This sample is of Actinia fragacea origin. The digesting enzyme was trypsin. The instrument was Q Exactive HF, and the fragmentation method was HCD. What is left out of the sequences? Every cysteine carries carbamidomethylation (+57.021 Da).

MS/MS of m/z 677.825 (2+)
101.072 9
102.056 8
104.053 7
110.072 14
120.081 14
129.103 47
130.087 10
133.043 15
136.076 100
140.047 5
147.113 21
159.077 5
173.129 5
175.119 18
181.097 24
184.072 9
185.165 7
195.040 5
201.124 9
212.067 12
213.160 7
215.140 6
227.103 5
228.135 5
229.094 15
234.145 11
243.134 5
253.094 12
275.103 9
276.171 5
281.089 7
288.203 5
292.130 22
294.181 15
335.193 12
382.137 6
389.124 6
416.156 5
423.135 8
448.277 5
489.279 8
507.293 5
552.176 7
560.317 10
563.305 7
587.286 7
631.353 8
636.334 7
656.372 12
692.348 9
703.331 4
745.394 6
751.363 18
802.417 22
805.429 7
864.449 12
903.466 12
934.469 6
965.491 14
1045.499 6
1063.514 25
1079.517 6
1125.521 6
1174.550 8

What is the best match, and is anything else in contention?
YQEELEDITSK
Estimated probability: 0.99
Alternative assignments: none

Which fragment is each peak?
imm Q 101.072; imm E 102.056; y1-H2O 129.103; y1-NH3 130.087; imm Y 136.076; y1 147.113; y2 234.145; b2-NH3 275.103; b2 292.130; y3 335.193; y4 448.277; y5 563.305; y10-H2O(2+) 587.286; y6 692.348; y7 805.429; y8 934.469; y9-H2O 1045.499; y9 1063.514; y10-NH3 1174.550
Apparently also in the isolation window: NNCTIDENVFK [z=2] - b2 229.094; y2 294.181; b3 389.124; y4 507.293; y5 636.334; y6 751.363; y7 864.449; y8 965.491; y9 1125.521